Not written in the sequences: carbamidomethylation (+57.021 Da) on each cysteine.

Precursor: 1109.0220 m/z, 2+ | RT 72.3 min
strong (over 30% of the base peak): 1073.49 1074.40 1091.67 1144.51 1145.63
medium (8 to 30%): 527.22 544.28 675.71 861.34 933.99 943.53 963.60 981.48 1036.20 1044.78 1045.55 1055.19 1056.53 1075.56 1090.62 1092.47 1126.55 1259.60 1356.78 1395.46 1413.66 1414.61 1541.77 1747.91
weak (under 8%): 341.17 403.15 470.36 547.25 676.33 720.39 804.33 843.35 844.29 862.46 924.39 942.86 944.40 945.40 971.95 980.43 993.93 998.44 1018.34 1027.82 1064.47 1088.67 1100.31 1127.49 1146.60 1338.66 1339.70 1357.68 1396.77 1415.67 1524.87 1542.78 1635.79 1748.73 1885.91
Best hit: LCCLEKGPN(deam)GYGFHLHGEK, very strong, 99%
Mods: deamidation on N9
Elemental formula: C97H145N27O29S2
Precursor mass error: +6.8 ppm
Matched intensity: 68%
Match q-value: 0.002
Observed mass: 2216.029 Da
Order not fixed by the main ion series: L1-L4, H14-L15, H16-E18
Peak identities:
y4	470.36
y9 2+	544.28
b4	547.25
b12 2+	675.71
b5	676.33
y6	720.39
b6	804.33
b7-H2O	843.35
b7-NH3	844.29
b7	861.34
b7 isotope	862.46
y8	924.39
b16-H2O 2+	933.99
y17-H2O 2+	963.60
b18 2+	1036.20
b9-NH3	1056.53
b9	1073.49
b9 isotope	1074.40
y10-H2O	1126.55
y10	1144.51
y10 isotope	1145.63
y11	1259.60
y12-H2O	1338.66
y12	1356.78
y12 isotope	1357.68
y13-NH3	1396.77
y13	1413.66
y13 isotope	1414.61
y14-NH3	1524.87
y14	1541.77
y14 isotope	1542.78
b15	1747.91
b15 isotope	1748.73

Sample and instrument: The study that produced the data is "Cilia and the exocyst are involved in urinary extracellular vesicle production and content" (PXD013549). In terms of species, the sample is from Canis lupus familiaris. Sample conditions: strain: MDCK; material: extracellular vesicles from conditioned medium; medium: MEM with 5% exosome-depleted FBS; extract: ultracentrifugation pellet, tryptic digest. Protease: trypsin. For these measurements the instrument was LTQ Orbitrap Elite. MS2 resolution: low (0.5 m/z tolerance).